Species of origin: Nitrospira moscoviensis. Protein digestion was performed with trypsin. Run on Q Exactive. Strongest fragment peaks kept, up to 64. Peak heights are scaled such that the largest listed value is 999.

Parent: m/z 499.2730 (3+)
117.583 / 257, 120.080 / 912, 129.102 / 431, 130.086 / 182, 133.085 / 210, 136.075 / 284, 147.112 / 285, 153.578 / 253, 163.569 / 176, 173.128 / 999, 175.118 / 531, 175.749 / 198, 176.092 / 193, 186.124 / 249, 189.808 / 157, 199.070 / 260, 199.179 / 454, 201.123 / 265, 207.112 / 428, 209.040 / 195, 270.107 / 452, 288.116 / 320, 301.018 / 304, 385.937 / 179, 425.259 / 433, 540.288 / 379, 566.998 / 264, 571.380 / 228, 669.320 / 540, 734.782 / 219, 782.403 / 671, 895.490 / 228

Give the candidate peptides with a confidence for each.
LSIDTALLEDIHR (prob. 99%)

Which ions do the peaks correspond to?
m/z 173.128: a2
m/z 782.403: y6
m/z 669.320: y5
m/z 175.118: y1
m/z 270.107: int(DTA-H2O)
m/z 425.259: y3
m/z 540.288: y4
m/z 288.116: int(DTA)
m/z 201.123: b2
m/z 895.490: y7

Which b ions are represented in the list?
b2.

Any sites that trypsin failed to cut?
No missed sites.